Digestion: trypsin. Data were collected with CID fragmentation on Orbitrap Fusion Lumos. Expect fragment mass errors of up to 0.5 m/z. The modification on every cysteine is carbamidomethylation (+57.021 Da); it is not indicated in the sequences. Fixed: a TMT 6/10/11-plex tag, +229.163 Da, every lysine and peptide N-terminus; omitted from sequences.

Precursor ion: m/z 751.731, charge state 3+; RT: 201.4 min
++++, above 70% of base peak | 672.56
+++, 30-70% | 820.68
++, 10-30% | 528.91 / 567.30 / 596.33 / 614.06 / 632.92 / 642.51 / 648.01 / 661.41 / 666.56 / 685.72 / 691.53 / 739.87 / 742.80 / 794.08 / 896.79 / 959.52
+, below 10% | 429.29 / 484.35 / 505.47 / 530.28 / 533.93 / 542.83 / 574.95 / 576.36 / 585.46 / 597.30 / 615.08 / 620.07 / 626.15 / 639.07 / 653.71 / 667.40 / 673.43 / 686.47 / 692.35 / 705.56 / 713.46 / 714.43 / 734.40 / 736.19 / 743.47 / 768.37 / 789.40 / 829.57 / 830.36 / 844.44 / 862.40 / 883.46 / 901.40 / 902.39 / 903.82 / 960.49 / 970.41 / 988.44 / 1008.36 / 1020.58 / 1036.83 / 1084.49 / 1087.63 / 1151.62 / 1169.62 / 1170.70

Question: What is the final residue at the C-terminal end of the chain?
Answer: Tyrosine (Y)

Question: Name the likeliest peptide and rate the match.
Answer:
1) GVDIVMDPLGGSDTAKGY, 0.99

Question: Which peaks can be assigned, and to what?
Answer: 528.91 is b8 2+, 542.83 is y9 2+, 596.33 is y3, 597.30 is y3 isotope, 614.06 is b10 2+, 642.51 is b11 2+, 648.01 is y11 2+, 685.72 is b12 2+, 713.46 is b5, 714.43 is b5 isotope, 768.37 is y5, 794.08 is b14 2+, 820.68 is y14 2+, 844.44 is b6, 883.46 is y6, 959.52 is b7, 960.49 is b7 isotope, 970.41 is y7, 1084.49 is y9, 1151.62 is b9-H2O, 1169.62 is b9, 1170.70 is b9 isotope